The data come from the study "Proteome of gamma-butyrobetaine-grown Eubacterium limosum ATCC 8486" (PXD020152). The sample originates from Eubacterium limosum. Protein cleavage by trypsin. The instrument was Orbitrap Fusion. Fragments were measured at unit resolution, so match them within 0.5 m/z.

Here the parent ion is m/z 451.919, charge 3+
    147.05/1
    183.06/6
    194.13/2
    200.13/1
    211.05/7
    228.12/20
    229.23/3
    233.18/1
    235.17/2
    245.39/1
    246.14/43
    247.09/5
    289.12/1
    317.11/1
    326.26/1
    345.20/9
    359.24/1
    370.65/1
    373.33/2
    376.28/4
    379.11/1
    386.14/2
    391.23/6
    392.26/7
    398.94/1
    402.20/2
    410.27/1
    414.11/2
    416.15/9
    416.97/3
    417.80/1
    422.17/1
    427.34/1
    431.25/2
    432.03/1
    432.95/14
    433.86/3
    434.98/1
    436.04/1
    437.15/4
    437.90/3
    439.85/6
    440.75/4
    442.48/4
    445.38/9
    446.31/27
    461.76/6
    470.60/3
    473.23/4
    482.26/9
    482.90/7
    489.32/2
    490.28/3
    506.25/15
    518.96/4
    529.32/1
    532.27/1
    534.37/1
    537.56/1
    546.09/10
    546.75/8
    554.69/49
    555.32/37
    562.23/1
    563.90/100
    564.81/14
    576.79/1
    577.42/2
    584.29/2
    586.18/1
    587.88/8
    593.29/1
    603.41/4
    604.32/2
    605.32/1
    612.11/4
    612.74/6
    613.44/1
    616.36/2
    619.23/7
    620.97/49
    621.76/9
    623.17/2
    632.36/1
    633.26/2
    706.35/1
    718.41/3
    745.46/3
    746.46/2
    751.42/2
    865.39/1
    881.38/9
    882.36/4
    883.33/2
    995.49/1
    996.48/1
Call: LNYVIFDKDVK
Confidence in the match: 99%
Mods: none
Chemical formula: C64H100N14O18
Calculated mass: 1352.7340 Da
Explained intensity: 50%
Backbone bonds with an ion: 6 of 10
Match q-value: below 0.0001
Protein: Glucose-1-phosphate adenylyltransferase subunit GlgD (glgD, A0AAC9QTD6)
Residues: 337-347
Taxon: Eubacterium limosum
Observed mass: 1352.735 Da
Residues the ladder does not order: F6-D9, V10-K11
Ions assigned:
mz,ion
246.14,y2
432.95,y7^2+
482.26,y8^2+
563.90,y9^2+
620.97,y10^2+
228.12,b2
391.23,b3
490.28,b4
603.41,b5
554.69,b9^2+
446.31,precursor-H2O^3+